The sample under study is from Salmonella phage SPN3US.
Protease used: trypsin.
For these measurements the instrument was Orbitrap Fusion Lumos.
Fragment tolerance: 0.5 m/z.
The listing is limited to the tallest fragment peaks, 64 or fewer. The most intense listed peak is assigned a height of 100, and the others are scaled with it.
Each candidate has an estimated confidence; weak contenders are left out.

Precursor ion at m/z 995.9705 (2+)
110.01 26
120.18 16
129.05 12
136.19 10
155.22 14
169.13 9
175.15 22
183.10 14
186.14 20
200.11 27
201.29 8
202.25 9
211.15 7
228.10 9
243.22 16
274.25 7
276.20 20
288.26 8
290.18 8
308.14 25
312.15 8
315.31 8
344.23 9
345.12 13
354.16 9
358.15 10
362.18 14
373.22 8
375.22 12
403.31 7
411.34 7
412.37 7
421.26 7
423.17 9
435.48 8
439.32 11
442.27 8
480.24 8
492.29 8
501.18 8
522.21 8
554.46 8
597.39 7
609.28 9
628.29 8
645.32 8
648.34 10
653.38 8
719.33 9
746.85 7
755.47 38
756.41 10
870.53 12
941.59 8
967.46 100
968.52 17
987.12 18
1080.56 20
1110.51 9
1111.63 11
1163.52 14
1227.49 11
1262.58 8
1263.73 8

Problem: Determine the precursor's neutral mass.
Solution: Take the m/z, subtract 1.00728, multiply what remains by 2, and you get 1989.926 Da.

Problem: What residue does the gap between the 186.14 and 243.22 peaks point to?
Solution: For a gap of 57.08, the match is glycine (G), with residue mass 57.02.

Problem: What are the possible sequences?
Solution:
  GQGFFQVM[Oxidation]LPDGTSAYTR, probability 0.99

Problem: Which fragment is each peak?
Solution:
120.18: immonium F
136.19: immonium Y
169.13: b2-NH3
175.15: y1
186.14: b2
243.22: b3
276.20: y2
362.18: a4
373.22: b4-NH3
421.26: y3-H2O
439.32: y3
492.29: y4-H2O
597.39: y5
648.34: b6-NH3
755.47: y7
756.41: y7 isotope
870.53: y8
967.46: y9
968.52: y9 isotope
987.12: p-H2O^2+
1080.56: y10
1227.49: y11

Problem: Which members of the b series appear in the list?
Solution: b2 and b3.